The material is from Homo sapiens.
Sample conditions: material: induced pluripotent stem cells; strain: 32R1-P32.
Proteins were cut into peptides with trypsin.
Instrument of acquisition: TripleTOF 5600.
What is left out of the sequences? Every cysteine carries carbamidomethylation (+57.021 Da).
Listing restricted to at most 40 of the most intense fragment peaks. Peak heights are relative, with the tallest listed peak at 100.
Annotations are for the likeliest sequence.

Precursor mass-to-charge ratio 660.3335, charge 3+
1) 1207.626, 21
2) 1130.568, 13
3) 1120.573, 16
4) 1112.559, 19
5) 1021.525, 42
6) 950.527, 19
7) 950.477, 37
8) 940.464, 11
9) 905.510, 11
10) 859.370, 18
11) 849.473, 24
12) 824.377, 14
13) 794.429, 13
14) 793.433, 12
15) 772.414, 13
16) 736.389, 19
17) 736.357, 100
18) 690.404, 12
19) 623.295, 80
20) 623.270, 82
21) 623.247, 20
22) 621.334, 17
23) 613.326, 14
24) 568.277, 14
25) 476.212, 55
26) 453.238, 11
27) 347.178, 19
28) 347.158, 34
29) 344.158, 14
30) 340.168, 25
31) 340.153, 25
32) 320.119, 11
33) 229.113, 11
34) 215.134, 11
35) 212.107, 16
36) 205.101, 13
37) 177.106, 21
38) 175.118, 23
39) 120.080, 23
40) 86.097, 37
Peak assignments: 175.118 is y1 +R | 476.212 is y4 +EGD | 623.270 is y5 +F | 736.357 is y6 +L | 950.477 is y8 +TL | 1021.525 is y9 +A | 1120.573 is y10 +V | 1207.626 is y11 +S | 205.101 is b2 +GF | 320.119 is b3 +D | 1130.568 is b11 | 940.464 is b9-H2O | 1112.559 is b11-H2O | 177.106 is a2 | 86.097 is imm(L/I) | 120.080 is imm(F)
Matches:
1. GFDPNQLSVATLLFEGDR (very high, 99%)
Chemical formula: C88H135N23O29 | Monoisotopic mass: 1977.9796 Da | Precursor mass error: -0.5 ppm | Explained intensity: 53% | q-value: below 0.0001 | Precursor neutral mass: 1977.979 Da | Order not shown by the fragments: G1-F2, P4-L7, E15-D17